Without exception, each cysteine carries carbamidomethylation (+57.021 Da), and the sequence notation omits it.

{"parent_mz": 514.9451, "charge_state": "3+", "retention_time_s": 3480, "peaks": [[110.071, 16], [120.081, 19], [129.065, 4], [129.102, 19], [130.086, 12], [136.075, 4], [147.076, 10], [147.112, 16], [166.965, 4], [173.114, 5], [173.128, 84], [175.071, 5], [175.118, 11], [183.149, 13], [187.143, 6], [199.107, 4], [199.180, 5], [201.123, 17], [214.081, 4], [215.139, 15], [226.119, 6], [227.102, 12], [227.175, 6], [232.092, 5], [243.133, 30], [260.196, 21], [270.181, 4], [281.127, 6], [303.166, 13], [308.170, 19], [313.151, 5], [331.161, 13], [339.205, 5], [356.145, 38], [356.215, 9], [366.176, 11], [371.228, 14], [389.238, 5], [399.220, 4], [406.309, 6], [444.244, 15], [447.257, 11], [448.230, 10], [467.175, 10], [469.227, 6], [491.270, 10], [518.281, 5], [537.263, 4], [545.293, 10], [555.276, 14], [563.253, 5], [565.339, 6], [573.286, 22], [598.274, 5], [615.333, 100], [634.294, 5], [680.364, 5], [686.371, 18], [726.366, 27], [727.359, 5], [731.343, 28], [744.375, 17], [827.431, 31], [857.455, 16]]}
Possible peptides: {"SSGVLEILQ(deam)PEEIK": 0.99}
Modified residues: deamidation on Q9; Elemental formula: C68H115N15O25; Organism: Homo sapiens; Observed mass: 1541.813 Da
Interpreted peaks: 129.102 y1-H2O, 130.086 y1-NH3, 147.076 a2, 147.112 y1, 175.071 b2, 199.107 int Q(deam)P-CO, 199.180 int IL-CO, 214.081 b3-H2O, 215.139 int LE-CO, 227.102 int Q(deam)P, 227.175 int IL, 232.092 b3, 243.133 int LE, 260.196 y2, 270.181 int GVL, 303.166 a4, 308.170 y5++, 313.151 b4-H2O, 331.161 b4, 356.145 int Q(deam)PE, 356.215 int LEI, 371.228 y3-H2O, 389.238 y3, 399.220 int GVLE, 444.244 b5, 469.227 int LQ(deam)PE, 518.281 y4, 545.293 a6, 555.276 b6-H2O, 573.286 b6, 615.333 y5, 686.371 b7, 726.366 y6-H2O, 744.375 y6, 857.455 y7

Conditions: organism=Homo sapiens. The peptides result from digestion with trypsin. Precursor fragmentation: HCD.